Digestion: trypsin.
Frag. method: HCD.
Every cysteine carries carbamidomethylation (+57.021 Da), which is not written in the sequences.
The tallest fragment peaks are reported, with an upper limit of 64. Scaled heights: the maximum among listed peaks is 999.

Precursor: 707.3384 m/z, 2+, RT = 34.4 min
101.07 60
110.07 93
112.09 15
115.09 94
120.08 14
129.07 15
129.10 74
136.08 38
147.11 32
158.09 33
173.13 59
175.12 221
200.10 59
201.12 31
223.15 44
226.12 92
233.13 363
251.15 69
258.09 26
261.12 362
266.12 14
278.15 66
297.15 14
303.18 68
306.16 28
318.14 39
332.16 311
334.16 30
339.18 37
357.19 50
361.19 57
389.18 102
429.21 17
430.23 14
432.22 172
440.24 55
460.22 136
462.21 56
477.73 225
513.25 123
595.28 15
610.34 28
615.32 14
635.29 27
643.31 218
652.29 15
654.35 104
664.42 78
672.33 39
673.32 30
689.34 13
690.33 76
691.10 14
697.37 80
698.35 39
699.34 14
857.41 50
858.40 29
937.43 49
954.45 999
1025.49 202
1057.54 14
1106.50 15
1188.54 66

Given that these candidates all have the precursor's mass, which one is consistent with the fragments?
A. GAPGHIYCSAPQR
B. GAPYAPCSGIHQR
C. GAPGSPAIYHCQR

The answer is B, GAPYAPCSGIHQR.

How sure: very strong, 99%
Peak assignments: 175.12 -> y1, 303.18 -> y2, 440.24 -> y3, 610.34 -> y5, 697.37 -> y6, 857.41 -> y7, 429.21 -> y7++, 954.45 -> y8, 477.73 -> y8++, 1025.49 -> y9, 513.25 -> y9++, 1188.54 -> y10, 643.31 -> y11++, 129.07 -> b2, 226.12 -> b3, 389.18 -> b4, 460.22 -> b5, 158.09 -> y1-NH3, 937.43 -> y8-NH3, 101.07 -> a2, 361.19 -> a4, 432.22 -> a5, 223.15 -> internal IH-CO, 233.13 -> internal PY-CO, 251.15 -> internal IH, 258.09 -> internal PC, 261.12 -> internal PY, 266.12 -> internal HQ, 332.16 -> internal APY, 652.29 -> internal PCSGIH, 110.07 -> imm. H, 112.09 -> imm. R-NH3, 136.08 -> imm. Y